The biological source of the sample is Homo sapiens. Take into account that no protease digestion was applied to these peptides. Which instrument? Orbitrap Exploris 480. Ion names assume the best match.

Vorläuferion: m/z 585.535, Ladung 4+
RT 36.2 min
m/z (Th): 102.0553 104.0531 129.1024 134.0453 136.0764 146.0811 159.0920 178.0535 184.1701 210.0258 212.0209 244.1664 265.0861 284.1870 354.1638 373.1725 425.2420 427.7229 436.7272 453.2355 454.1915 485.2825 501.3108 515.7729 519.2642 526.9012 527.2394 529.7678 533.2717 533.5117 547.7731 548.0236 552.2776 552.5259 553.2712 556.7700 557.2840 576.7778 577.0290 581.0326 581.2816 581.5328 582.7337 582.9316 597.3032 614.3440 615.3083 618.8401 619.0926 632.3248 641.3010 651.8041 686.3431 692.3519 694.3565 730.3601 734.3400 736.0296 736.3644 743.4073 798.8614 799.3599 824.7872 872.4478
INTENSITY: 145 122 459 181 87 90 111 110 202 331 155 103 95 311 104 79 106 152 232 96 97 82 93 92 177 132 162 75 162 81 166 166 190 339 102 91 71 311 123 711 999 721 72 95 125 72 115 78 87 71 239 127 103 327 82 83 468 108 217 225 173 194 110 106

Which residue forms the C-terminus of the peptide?
Aspartate, symbol D.

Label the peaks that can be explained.
102.0553 a1, 104.0531 M immonium, 134.0453 y1, 159.0920 W immonium, 265.0861 y2, 427.7229 b7-H2O++, 436.7272 b7++, 519.2642 y8++, 529.7678 b8++, 553.2712 y17++++, 576.7778 y9++, 581.0326 parent-H2O++++, 581.2816 parent-NH3++++, 581.5328 parent-NH3++++ 13C, 597.3032 b5-H2O, 615.3083 b5, 641.3010 y10++, 651.8041 b10++, 692.3519 b16+++, 734.3400 y11++, 736.0296 b17+++, 736.3644 b17+++ 13C, 743.4073 b6, 798.8614 y12++, 799.3599 y12++ 13C, 872.4478 b7

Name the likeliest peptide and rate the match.
EERLSKEWEDSKRWSKMD
P(correct): 99%